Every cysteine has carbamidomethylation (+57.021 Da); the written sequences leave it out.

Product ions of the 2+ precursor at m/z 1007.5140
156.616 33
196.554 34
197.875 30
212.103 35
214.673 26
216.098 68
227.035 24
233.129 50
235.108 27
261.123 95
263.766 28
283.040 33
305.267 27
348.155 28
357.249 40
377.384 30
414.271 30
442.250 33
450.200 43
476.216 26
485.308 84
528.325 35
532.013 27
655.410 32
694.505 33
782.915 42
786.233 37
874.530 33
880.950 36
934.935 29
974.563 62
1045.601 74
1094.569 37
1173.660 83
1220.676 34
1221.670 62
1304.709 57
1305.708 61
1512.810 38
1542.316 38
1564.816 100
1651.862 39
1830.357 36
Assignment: SGAFSPYMQATAFAVAGPLK
Estimated probability: 90%
Precursor mass error: +5.2 ppm | Intensity explained: 55% | Taxon: Sparus aurata | Precursor neutral mass: 2013.013 Da | Order taken from the database: S1-A3, P6-Y7, T11-F13, A14-V15, P18-K20
Assigned peaks:
216.098: b3
233.129: int. PY-CO
235.108: int. FS
261.123: int. PY
348.155: int. SPY
357.249: y3
414.271: y4
450.200: b5
485.308: y5
655.410: y7
782.915: y15(2+)
974.563: y10
1045.601: y11
1173.660: y12
1304.709: y13
1305.708: y13 isotope
1564.816: y15
1651.862: y16

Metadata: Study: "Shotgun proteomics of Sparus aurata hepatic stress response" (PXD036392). Taxonomy: Sparus aurata. The digest was prepared with trypsin. Run on Q Exactive.